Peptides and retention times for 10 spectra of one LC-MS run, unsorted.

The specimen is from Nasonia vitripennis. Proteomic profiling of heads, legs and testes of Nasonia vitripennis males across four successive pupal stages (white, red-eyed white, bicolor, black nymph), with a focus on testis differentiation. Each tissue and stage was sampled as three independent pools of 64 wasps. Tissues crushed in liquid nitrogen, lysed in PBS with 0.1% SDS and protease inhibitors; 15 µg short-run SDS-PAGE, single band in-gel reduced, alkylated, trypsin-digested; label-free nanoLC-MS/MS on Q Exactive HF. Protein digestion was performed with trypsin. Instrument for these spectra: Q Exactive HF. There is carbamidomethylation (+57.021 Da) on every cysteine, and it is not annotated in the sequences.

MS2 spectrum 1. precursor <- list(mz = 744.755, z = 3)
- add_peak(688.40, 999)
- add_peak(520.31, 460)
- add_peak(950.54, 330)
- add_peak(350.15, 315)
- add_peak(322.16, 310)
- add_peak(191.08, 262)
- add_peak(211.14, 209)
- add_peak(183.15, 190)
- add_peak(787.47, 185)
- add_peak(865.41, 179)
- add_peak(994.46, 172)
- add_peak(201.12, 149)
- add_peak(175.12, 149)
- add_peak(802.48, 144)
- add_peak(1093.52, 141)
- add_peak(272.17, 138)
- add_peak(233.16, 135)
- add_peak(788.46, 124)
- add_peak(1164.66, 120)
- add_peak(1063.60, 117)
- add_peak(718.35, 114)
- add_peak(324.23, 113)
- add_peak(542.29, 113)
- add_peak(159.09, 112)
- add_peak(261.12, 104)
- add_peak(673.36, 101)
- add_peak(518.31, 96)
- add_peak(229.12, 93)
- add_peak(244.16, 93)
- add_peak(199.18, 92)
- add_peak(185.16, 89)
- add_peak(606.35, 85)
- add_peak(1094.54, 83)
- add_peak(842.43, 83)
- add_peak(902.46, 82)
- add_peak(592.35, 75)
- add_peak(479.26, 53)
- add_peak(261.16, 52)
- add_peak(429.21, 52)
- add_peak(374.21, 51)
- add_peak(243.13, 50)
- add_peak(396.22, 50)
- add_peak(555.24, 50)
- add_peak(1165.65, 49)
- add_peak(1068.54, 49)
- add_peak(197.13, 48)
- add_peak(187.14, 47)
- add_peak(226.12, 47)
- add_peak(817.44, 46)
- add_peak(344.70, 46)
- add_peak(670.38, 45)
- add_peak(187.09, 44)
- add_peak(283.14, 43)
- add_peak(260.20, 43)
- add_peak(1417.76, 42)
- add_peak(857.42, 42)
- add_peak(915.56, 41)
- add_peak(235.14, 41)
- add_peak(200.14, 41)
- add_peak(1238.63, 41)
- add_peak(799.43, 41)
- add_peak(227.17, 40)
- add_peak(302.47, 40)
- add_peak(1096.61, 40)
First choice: YWPLIGPQLTLYVPAPYLK [99%]
Peak labels:
m/z 159.09: imm. W
m/z 183.15: int PL-CO
m/z 197.13: int VP
m/z 199.18: int LI-CO
m/z 211.14: int PL
m/z 226.12: int PQ
m/z 227.17: int LI
m/z 260.20: y2
m/z 261.12: int PY
m/z 283.14: int GPQ
m/z 322.16: a2
m/z 324.23: int PLI
m/z 344.70: y6^2
m/z 350.15: b2
m/z 374.21: int PYL
m/z 396.22: int IGPQ
m/z 429.21: int PAPY
m/z 520.31: y4
m/z 542.29: int PAPYL
m/z 673.36: b5
m/z 688.40: y6
m/z 787.47: y7
m/z 950.54: y8
m/z 1164.66: y10
Elution time: 90.2 minutes

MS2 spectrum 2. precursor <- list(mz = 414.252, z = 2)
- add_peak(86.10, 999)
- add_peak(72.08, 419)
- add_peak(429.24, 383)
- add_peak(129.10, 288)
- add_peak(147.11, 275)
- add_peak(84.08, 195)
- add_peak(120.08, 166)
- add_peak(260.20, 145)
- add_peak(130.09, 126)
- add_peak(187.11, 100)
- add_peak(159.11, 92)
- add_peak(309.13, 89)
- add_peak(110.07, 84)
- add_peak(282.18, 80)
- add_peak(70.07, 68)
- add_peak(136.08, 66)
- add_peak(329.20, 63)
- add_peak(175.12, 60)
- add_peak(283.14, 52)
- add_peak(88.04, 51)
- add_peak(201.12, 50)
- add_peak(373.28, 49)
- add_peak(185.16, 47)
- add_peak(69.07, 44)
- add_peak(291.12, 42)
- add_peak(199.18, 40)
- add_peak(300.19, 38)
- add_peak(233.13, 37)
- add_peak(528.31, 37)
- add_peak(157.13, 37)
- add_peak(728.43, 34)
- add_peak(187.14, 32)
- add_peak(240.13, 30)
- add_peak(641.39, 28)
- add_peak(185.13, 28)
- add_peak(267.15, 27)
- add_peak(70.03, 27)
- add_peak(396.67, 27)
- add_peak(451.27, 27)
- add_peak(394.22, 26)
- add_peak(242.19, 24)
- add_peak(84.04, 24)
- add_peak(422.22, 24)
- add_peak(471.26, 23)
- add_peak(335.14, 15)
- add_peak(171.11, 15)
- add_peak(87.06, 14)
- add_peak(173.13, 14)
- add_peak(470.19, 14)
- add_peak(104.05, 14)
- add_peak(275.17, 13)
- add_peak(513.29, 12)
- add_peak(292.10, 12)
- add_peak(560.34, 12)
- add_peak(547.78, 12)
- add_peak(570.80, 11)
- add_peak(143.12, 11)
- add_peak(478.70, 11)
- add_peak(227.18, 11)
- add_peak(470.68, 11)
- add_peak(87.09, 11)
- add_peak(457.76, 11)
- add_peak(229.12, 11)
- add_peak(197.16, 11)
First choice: VSLVPGQK [99%]
Peak labels:
m/z 70.07: imm. P
m/z 72.08: imm. V
m/z 84.04: imm. Q-NH3
m/z 84.08: imm. K-NH3
m/z 86.10: imm. L/I
m/z 129.10: y1-H2O
m/z 130.09: y1-NH3
m/z 147.11: y1
m/z 159.11: a2
m/z 173.13: int SL-CO
m/z 187.11: b2
m/z 201.12: int SL
m/z 275.17: y2
m/z 282.18: b3-H2O
m/z 283.14: int PGQ
m/z 300.19: b3
m/z 429.24: y4
m/z 528.31: y5
m/z 641.39: y6
m/z 728.43: y7
Elution time: 33.5 minutes

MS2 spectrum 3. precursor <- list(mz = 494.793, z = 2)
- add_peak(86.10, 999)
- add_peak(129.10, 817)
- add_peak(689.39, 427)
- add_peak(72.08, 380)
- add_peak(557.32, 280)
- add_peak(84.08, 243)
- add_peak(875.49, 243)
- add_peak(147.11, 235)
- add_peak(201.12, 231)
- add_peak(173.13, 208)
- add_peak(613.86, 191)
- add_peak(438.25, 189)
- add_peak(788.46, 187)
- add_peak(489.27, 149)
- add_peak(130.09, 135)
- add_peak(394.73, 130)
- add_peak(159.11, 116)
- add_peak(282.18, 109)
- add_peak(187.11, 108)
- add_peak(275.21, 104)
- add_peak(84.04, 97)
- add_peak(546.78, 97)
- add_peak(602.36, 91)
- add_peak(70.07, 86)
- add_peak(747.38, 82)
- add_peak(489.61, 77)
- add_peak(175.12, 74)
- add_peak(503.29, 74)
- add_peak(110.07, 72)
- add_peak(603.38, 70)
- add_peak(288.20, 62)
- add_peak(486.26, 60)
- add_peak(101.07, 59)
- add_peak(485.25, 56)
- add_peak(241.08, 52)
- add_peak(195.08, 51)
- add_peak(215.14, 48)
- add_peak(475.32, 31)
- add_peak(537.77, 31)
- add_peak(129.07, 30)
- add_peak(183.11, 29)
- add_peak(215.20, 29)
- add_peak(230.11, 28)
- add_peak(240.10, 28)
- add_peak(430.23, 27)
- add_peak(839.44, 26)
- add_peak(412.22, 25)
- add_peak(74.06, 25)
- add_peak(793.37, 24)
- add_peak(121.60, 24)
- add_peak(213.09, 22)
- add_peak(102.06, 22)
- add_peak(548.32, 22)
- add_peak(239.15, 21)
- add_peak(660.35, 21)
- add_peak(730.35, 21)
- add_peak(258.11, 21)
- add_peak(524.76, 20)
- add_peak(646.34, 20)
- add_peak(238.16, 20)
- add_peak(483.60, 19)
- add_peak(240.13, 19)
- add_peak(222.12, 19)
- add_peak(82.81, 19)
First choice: ISVSVNNKK [99%]
Peak labels:
m/z 72.08: imm. V
m/z 84.08: imm. K-NH3
m/z 86.10: imm. L/I
m/z 129.10: y1-H2O
m/z 130.09: y1-NH3
m/z 147.11: y1
m/z 159.11: int SV-CO
m/z 173.13: a2
m/z 183.11: b2-H2O
m/z 187.11: int SV
m/z 201.12: b2
m/z 275.21: y2
m/z 282.18: b3-H2O
m/z 394.73: y7^2
m/z 438.25: y8^2
m/z 486.26: y4-NH3
m/z 503.29: y4
m/z 602.36: y5
m/z 689.39: y6
m/z 788.46: y7
m/z 875.49: y8
Elution time: 14.6 minutes

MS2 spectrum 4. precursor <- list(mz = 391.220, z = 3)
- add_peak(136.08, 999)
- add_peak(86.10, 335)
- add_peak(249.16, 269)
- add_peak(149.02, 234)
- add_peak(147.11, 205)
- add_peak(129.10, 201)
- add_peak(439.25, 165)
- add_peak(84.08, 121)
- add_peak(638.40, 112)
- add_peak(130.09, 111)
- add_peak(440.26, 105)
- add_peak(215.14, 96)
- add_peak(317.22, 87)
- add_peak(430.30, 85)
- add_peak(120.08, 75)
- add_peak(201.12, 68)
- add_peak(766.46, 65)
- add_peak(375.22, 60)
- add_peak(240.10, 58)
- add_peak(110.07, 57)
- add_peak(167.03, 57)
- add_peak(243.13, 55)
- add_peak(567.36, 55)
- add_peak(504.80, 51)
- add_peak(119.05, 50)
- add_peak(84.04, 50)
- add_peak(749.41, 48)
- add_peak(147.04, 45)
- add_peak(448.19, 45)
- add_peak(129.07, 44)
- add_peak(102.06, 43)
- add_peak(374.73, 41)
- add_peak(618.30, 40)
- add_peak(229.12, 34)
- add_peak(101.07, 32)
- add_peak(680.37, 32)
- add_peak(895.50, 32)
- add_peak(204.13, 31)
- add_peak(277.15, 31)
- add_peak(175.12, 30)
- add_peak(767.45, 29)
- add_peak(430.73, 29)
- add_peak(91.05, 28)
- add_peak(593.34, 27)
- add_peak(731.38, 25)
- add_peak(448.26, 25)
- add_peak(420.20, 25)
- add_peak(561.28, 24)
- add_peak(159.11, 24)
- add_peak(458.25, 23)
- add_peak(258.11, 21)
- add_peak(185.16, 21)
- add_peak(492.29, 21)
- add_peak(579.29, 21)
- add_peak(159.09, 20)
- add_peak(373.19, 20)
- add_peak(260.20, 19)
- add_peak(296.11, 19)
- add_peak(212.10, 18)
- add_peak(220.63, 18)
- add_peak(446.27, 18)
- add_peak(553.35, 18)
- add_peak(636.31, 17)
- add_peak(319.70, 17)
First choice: YLEQAHIGIK [99%]
Peak labels:
m/z 84.04: imm. E-H2O
m/z 84.08: imm. K-NH3
m/z 86.10: imm. L/I
m/z 101.07: imm. Q
m/z 102.06: imm. E
m/z 110.07: imm. H
m/z 129.10: y1-H2O
m/z 130.09: y1-NH3
m/z 136.08: imm. Y
m/z 147.11: y1
m/z 159.11: y3^2
m/z 215.14: int LE-CO
m/z 240.10: int EQ-H2O
m/z 243.13: int LE
m/z 249.16: a2
m/z 258.11: int EQ
m/z 260.20: y2
m/z 277.15: b2
m/z 317.22: y3
m/z 319.70: y6^2
m/z 375.22: y7-NH3^2
m/z 430.30: y4
m/z 439.25: y8-H2O^2
m/z 448.26: y8^2
m/z 504.80: y9^2
m/z 567.36: y5
m/z 638.40: y6
m/z 766.46: y7
m/z 895.50: y8
Elution time: 36.6 minutes

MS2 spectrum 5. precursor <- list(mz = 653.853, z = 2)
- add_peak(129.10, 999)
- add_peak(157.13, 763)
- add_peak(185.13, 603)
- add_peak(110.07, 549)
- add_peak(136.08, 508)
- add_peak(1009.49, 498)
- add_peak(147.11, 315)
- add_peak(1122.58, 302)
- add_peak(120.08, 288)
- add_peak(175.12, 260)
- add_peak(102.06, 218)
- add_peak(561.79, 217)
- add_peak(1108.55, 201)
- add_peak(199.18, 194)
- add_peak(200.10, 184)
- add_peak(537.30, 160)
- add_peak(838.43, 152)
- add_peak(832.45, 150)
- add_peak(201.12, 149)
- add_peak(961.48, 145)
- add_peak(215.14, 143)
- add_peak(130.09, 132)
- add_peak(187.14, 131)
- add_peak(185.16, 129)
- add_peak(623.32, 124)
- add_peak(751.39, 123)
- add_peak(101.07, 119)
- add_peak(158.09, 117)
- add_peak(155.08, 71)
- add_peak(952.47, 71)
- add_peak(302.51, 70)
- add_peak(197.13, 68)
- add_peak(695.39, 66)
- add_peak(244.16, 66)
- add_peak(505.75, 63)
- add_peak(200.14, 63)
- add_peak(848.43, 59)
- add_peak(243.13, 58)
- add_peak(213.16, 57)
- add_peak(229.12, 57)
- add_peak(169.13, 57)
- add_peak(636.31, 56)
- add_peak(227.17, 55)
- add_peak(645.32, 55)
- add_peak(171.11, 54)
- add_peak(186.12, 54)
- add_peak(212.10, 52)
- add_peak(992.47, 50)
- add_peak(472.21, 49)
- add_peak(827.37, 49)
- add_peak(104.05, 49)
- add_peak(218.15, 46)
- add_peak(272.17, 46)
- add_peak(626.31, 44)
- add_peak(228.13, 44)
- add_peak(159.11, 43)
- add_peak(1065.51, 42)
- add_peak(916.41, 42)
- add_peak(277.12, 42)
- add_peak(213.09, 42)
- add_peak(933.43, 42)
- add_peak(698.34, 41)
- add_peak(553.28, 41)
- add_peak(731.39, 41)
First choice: AILGNSVDFKDK [99%]
Peak labels:
m/z 120.08: imm. F
m/z 129.10: y1-H2O
m/z 130.09: y1-NH3
m/z 147.11: y1
m/z 157.13: a2
m/z 185.13: b2
m/z 537.30: y4
m/z 553.28: y10-NH3^2
m/z 561.79: y10^2
m/z 751.39: y6
m/z 838.43: y7
m/z 952.47: y8
m/z 992.47: y9-NH3
m/z 1009.49: y9
m/z 1122.58: y10
Elution time: 41.7 minutes

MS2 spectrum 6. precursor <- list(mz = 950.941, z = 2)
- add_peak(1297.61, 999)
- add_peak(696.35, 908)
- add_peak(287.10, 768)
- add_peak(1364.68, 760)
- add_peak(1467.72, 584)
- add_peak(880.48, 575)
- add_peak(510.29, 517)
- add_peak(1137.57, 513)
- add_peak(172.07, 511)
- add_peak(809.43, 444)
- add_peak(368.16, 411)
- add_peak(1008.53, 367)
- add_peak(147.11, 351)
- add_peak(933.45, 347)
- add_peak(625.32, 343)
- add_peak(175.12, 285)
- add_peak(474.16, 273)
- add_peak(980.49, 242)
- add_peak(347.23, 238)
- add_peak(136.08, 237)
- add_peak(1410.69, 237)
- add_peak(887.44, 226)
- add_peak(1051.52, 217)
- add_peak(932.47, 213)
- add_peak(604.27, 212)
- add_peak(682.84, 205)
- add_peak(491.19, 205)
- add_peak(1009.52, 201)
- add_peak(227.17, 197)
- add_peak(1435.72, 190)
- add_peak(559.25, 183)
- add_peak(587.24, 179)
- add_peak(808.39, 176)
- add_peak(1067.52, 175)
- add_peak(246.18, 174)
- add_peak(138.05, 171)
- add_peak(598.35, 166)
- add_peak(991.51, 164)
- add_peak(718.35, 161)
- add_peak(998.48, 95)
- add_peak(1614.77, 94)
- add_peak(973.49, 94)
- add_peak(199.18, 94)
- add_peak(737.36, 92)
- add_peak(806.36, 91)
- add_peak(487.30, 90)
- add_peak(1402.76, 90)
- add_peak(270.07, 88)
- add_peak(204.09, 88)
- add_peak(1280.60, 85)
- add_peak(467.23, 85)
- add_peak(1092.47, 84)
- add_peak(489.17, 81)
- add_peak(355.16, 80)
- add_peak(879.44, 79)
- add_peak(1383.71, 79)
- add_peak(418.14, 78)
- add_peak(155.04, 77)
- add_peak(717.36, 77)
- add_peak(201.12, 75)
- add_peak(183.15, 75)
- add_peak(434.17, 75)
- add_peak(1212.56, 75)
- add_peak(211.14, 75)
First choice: NGDFGLCEQAIADYTVK [99%]
Peak labels:
m/z 136.08: imm. Y
m/z 147.11: y1
m/z 155.04: b2-NH3
m/z 172.07: b2
m/z 201.12: int TV
m/z 246.18: y2
m/z 270.07: b3-NH3
m/z 287.10: b3
m/z 347.23: y3
m/z 418.14: int CEQ
m/z 434.17: b4
m/z 474.16: b5-NH3
m/z 489.17: int CEQA
m/z 491.19: b5
m/z 510.29: y4
m/z 587.24: b6-NH3
m/z 604.27: b6
m/z 625.32: y5
m/z 696.35: y6
m/z 809.43: y7
m/z 880.48: y8
m/z 991.51: y9-NH3
m/z 1008.53: y9
m/z 1137.57: y10
m/z 1297.61: y11
m/z 1410.69: y12
m/z 1467.72: y13
m/z 1614.77: y14
Elution time: 75.5 minutes

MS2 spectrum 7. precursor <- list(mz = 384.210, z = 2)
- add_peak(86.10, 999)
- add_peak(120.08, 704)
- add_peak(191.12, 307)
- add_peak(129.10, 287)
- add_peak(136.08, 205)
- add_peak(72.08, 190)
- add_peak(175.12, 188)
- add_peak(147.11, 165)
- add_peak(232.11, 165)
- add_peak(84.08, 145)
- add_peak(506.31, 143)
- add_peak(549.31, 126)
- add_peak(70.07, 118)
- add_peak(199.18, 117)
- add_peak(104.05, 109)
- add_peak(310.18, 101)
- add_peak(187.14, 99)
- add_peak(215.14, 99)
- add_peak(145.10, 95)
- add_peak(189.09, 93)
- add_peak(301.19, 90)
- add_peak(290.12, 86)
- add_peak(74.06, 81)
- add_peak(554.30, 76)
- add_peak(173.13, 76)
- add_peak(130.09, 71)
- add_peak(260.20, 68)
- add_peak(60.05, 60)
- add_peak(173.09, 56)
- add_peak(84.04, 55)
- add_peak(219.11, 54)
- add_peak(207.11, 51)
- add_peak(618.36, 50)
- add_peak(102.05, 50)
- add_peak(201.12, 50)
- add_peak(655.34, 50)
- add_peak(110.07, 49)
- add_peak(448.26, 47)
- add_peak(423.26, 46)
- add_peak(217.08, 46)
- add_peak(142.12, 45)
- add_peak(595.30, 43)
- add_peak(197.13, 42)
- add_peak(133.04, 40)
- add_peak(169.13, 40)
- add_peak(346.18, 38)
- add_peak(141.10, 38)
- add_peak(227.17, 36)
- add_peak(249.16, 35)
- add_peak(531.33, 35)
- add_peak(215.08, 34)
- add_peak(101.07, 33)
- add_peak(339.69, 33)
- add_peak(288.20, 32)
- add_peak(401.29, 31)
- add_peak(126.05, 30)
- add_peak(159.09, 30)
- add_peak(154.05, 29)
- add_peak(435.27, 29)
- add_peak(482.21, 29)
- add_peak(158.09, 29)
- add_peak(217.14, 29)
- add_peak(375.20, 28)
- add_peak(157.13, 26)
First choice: AFTGMLK [98%]
Peak labels:
m/z 74.06: imm. T
m/z 84.08: imm. K-NH3
m/z 86.10: imm. L/I
m/z 104.05: imm. M
m/z 120.08: imm. F
m/z 129.10: y1-H2O
m/z 130.09: y1-NH3
m/z 147.11: y1
m/z 191.12: a2
m/z 219.11: b2
m/z 260.20: y2
m/z 290.12: int TGM
m/z 339.69: y6-H2O^2
m/z 375.20: prec-H2O^2
m/z 448.26: y4
m/z 549.31: y5
Elution time: 41.5 minutes

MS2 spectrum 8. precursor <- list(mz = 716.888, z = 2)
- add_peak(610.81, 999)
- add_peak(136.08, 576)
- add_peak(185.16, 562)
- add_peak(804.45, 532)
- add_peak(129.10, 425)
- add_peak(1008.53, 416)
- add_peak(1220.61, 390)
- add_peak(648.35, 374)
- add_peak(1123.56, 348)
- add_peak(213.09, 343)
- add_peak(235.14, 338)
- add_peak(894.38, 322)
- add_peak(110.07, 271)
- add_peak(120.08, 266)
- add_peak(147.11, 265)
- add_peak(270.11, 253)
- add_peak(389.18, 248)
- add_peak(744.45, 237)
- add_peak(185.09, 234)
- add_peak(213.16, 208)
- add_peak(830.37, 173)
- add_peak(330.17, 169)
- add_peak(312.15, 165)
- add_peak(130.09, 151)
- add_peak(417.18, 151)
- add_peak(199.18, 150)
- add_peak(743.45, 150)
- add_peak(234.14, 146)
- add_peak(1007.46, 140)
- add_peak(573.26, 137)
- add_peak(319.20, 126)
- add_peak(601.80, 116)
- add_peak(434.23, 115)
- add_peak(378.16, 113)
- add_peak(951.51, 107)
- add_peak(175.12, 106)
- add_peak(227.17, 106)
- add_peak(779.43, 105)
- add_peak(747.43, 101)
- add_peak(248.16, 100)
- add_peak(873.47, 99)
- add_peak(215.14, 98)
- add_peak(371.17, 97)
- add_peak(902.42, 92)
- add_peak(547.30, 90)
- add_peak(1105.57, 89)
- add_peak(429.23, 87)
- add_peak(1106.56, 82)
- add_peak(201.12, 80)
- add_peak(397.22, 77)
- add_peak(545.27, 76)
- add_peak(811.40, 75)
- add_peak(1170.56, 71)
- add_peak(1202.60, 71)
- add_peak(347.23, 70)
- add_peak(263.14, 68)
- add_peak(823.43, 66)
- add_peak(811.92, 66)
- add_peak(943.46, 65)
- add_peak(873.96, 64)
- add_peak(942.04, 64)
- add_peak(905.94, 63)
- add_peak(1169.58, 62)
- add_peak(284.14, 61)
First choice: VLPDGFGVTLDATK [99%]
Peak labels:
m/z 120.08: imm. F
m/z 129.10: y1-H2O
m/z 130.09: y1-NH3
m/z 147.11: y1
m/z 185.09: int PD-CO
m/z 185.16: a2
m/z 201.12: int VT
m/z 213.09: int PD
m/z 213.16: b2
m/z 215.14: int TL
m/z 248.16: y2
m/z 270.11: int PDG
m/z 312.15: int TLD-H2O
m/z 319.20: y3
m/z 330.17: int TLD
m/z 417.18: int PDGF
m/z 429.23: int VTLD
m/z 434.23: y4
m/z 547.30: y5
m/z 573.26: int PDGFGV
m/z 601.80: y12-H2O^2
m/z 610.81: y12^2
m/z 648.35: y6
m/z 747.43: y7
m/z 804.45: y8
m/z 951.51: y9
m/z 1008.53: y10
m/z 1123.56: y11
m/z 1202.60: y12-H2O
m/z 1220.61: y12
Elution time: 73.0 minutes

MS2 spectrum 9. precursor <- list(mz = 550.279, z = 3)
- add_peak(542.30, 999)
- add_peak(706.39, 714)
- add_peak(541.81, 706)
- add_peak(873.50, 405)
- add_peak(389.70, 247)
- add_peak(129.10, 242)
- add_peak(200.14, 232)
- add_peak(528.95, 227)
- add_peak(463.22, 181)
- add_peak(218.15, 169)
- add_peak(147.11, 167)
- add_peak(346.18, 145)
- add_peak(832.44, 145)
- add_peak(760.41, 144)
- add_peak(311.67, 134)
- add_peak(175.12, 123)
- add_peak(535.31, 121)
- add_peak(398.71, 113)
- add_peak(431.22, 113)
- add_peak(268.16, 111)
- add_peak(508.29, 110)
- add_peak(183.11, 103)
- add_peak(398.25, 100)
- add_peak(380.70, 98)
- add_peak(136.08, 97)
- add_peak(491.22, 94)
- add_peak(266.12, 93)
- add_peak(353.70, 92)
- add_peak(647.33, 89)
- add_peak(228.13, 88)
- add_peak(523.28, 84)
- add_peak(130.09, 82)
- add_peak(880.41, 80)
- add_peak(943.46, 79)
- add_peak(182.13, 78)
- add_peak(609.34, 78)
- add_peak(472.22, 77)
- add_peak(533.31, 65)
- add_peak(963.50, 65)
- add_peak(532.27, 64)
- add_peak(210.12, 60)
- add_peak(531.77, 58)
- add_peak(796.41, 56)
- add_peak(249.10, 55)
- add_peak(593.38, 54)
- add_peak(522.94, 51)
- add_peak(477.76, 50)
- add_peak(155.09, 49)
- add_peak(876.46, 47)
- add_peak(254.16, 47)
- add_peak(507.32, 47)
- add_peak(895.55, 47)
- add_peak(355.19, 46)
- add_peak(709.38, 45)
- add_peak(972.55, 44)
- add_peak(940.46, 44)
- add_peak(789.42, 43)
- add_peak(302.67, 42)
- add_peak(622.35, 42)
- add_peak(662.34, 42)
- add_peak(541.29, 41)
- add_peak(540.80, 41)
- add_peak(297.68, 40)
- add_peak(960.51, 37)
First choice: RIQHSSSM[Oxidation]PTFSVR [99%]
Peak labels:
m/z 175.12: y1
m/z 268.16: b4^2
m/z 302.67: b5-H2O^2
m/z 311.67: b5^2
m/z 346.18: b6-H2O^2
m/z 353.70: y6^2
m/z 355.19: b6^2
m/z 389.70: b7-H2O^2
m/z 398.25: b3
m/z 398.71: b7^2
m/z 463.22: b8-H2O^2
m/z 472.22: b8^2
m/z 507.32: a4
m/z 508.29: y4
m/z 528.95: prec-CH4SO^3
m/z 535.31: b4
m/z 609.34: y5
m/z 622.35: b5
m/z 706.39: y6
m/z 709.38: b6
m/z 789.42: y7-CH4SO
m/z 796.41: b7
m/z 876.46: y8-CH4SO
m/z 940.46: y8
m/z 943.46: b8
Probably co-isolated: QVLLRPCSK [z=2] - y1 147.11, b2 228.13, y4 491.22, y5 647.33, y6 760.41, y7 873.50
Elution time: 22.1 minutes

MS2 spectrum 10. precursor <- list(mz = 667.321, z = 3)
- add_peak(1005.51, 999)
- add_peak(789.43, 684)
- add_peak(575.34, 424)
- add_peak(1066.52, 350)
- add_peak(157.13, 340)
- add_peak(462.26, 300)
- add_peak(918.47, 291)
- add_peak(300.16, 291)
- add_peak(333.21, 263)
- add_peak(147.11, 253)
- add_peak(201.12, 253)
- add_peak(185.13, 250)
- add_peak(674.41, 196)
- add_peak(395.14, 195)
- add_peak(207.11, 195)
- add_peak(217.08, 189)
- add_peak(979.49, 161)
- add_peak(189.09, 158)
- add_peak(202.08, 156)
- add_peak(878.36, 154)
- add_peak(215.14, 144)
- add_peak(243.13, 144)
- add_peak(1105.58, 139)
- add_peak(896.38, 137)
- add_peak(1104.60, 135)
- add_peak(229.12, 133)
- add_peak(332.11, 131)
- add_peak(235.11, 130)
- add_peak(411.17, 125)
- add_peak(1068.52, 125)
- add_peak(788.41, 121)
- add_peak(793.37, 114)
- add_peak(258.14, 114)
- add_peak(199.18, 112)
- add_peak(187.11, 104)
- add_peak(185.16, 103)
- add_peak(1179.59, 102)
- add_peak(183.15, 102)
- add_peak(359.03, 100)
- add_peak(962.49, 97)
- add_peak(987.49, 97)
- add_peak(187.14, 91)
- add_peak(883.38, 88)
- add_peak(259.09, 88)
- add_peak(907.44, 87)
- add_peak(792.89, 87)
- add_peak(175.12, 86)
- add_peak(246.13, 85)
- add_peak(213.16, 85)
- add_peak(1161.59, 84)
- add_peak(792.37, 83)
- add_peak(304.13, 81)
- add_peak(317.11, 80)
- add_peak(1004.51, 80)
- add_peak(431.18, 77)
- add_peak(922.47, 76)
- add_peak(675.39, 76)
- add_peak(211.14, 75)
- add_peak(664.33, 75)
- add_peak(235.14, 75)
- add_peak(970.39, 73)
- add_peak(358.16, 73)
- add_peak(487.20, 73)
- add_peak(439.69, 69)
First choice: YACITETGVSEDVIESVK [99%]
Peak labels:
m/z 147.11: y1
m/z 185.16: int VI-CO
m/z 187.11: int VS
m/z 187.14: int IT-CO
m/z 189.09: int SE-CO
m/z 207.11: a2
m/z 213.16: int VI
m/z 215.14: int IT
m/z 217.08: int SE
m/z 235.11: b2
m/z 243.13: int IE
m/z 258.14: int TGV
m/z 332.11: int SED
m/z 333.21: y3
m/z 395.14: b3
m/z 431.18: int VSED
m/z 462.26: y4
m/z 575.34: y5
m/z 674.41: y6
m/z 789.43: y7
m/z 878.36: b8-H2O
m/z 896.38: b8
m/z 918.47: y8
m/z 987.49: y9-H2O
m/z 1005.51: y9
m/z 1161.59: y11
Probably co-isolated: LADLEEFISGPNHADIQK [z=3] - b2 185.13, b3 300.16, y8 922.47, y9 979.49, y10 1066.52
Elution time: 70.9 minutes